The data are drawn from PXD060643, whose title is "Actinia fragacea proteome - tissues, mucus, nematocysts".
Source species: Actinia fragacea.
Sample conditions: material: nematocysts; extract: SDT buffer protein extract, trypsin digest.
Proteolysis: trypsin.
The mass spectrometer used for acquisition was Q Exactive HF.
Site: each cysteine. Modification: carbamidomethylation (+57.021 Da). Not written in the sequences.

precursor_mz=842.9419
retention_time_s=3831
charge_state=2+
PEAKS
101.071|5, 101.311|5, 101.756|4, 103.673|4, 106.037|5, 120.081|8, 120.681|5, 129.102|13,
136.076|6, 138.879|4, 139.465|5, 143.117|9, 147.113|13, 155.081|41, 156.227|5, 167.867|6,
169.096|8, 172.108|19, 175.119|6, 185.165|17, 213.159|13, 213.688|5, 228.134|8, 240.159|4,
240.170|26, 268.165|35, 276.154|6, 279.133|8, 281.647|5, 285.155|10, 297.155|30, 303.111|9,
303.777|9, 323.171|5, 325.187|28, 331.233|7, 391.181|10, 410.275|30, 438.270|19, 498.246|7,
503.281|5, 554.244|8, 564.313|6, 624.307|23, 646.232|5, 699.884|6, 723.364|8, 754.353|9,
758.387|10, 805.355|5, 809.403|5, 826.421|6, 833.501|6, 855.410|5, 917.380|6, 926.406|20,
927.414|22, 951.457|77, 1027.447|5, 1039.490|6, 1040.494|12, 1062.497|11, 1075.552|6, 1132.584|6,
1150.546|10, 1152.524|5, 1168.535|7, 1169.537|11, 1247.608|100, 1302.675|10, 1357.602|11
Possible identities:
- GIPGIPAQPMGYGDAIK: probable, 95%
PTMs: none | Chemical formula: C76H121N19O22S | Mass error: +2.3 ppm | Matched intensity: 57% | Backbone bonds with an ion: 9 of 16 | Order not shown by the fragments: G1-P3, A7-Q8, P9-M10, G11-Y12, G13-D14, A15-I16
Interpreted peaks: y12 (1247.608) | y9 (951.457) | int(PG) (155.081) | b3 (268.165) | a5 (410.275) | int(PAQ) (297.155) | b4 (325.187) | a3 (240.170) | y12++ (624.307) | b5 (438.270) | y1-H2O (129.102) | y1 (147.113) | y10-NH3 (1062.497) | y11 (1150.546) | a2 (143.117) | y7 (723.364) | int(PA) (169.096) | y3 (331.233) | imm(Y) (136.076) | int(PGIPAQ) (564.313) | y5 (503.281) | imm(Q) (101.071)
Another precursor seems to contribute: VLNGMEIGDSLYDEK, charge 2, m/z 841.90; its peaks: b2 (213.159) | y2 (276.154) | y3 (391.181) | y4 (554.244) | y8 (926.406) | y9 (1039.490) | y10 (1168.535)